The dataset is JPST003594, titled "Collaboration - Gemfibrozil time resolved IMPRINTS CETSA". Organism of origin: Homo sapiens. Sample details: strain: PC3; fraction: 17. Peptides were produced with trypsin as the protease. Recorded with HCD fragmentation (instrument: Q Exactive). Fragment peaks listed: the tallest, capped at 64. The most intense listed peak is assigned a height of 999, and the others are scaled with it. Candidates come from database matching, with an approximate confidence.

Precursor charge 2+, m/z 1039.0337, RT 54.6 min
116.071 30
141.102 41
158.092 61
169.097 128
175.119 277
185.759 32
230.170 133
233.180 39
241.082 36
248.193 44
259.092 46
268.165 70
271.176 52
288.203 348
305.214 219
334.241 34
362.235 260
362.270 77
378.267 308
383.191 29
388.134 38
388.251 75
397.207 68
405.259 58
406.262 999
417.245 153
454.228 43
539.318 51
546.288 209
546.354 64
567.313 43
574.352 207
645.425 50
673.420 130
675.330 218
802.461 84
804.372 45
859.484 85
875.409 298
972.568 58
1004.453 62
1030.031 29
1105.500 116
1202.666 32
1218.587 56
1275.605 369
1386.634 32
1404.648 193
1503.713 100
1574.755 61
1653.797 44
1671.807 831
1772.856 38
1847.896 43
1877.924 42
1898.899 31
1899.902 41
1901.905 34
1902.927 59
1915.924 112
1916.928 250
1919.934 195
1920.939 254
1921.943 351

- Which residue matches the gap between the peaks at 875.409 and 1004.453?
  Spacing 129.044 -> glutamate (E), residue mass 129.043.

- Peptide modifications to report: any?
  Yes. On the peptide: a TMTpro tag on the N-terminus.

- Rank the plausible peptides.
  [+304.2071]-TPAVEGLTEAEEEELR (99%)

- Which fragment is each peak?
  int(PA-CO) = 141.102; y1-NH3+ = 158.092; int(PA) = 169.097; y1+ = 175.119; int(EE-H2O) = 241.082; int(EE) = 259.092; int(PAV) = 268.165; y2-NH3+ = 271.176; y2+ = 288.203; intact tag = 305.214; a1+ = 378.267; int(EEE) = 388.134; int(PAVE) = 397.207; b1+ = 406.262; y3+ = 417.245; int(PAVEG) = 454.228; y4+ = 546.288; a3+ = 546.354; int(PAVEGL) = 567.313; b3+ = 574.352; a4+ = 645.425; b4+ = 673.420; y5+ = 675.330; b5+ = 802.461; y6+ = 804.372; b6+ = 859.484; y7+ = 875.409; b7+ = 972.568; y8+ = 1004.453; parent-H2O++ = 1030.031; y9+ = 1105.500; b9+ = 1202.666; y10+ = 1218.587; y11+ = 1275.605; y12-H2O+ = 1386.634; y12+ = 1404.648; y13+ = 1503.713; y14+ = 1574.755; y15-H2O+ = 1653.797; y15+ = 1671.807

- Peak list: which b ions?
  b1, b3, b4, b5, b6, b7 and b9.

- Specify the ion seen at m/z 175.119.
  It is y1+ at m/z 175.119: the last residue (R), charge 1+.

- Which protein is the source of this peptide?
  Tumor protein D54 (TPD52L2, O43399), residues 35 to 50.

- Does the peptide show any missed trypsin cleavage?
  None were missed.